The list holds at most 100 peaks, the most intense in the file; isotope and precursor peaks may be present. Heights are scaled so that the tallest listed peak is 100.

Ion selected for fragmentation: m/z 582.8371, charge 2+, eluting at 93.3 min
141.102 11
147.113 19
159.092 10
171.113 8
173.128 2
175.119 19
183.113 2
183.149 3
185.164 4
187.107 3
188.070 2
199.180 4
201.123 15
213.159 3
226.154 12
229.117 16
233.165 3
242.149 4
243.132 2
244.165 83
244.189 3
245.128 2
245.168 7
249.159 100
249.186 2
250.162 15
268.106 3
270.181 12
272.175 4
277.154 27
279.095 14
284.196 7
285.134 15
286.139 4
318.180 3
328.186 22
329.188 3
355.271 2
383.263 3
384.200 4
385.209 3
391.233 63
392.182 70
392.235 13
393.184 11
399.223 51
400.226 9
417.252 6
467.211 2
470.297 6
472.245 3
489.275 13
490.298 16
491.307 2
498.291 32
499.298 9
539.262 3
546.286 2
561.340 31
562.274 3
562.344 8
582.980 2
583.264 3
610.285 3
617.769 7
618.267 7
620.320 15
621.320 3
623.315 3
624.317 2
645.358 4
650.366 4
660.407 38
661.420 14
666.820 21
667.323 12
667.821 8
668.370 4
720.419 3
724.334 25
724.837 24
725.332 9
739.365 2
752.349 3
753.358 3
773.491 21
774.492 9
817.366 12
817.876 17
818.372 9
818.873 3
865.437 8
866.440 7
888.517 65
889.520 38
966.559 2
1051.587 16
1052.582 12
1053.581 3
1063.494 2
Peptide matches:
1. LYDIVAVFPK - 0.99
PTMs: none | Calculated mass: 1163.6590 Da | Bond coverage: 9 of 9 | Observed mass: 1163.660 Da | Residues the ladder does not order: none
Peak annotations: a2 (249.159) | y2 (244.165) | b3 (392.182) | y8 (888.517) | y3 (391.233) | internal DIVA (399.223) | y6 (660.407) | y8 isotope (889.520) | y5 (561.340) | b2 (277.154) | internal DIV (328.186) | y7 (773.491) | y1 (147.113) | y4 (490.298) | internal DI (229.117) | y9 (1051.587) | internal DI-28 (201.123) | a2 isotope (250.162) | internal YD (279.095) | y3 isotope (392.235) | y2-18 (226.154) | y9 isotope (1052.582) | internal VAV (270.181) | b3 isotope (393.184) | y7 isotope (774.492) | internal DIVA isotope (400.226) | internal VA (171.113) | y5 isotope (562.344) | y2 isotope (245.168) | internal IVA (284.196) | internal VAVF (417.252) | internal IV-28 (185.164) | internal IV (213.159) | internal DIV isotope (329.188) | internal IVAV (383.263) | y9 2nd isotope (1053.581) | internal AVF (318.180) | internal FP (245.128)

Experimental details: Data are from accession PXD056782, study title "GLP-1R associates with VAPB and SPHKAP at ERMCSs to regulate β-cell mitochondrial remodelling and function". In terms of species, the sample is from Rattus norvegicus. Experimental condition: material: beta cell line (insulinoma cells); extract: anti-FLAG co-immunoprecipitate, on-bead tryptic digest. Digestion of the proteins employed trypsin. The measurements used Q Exactive as the mass spectrometer and HCD for fragmentation.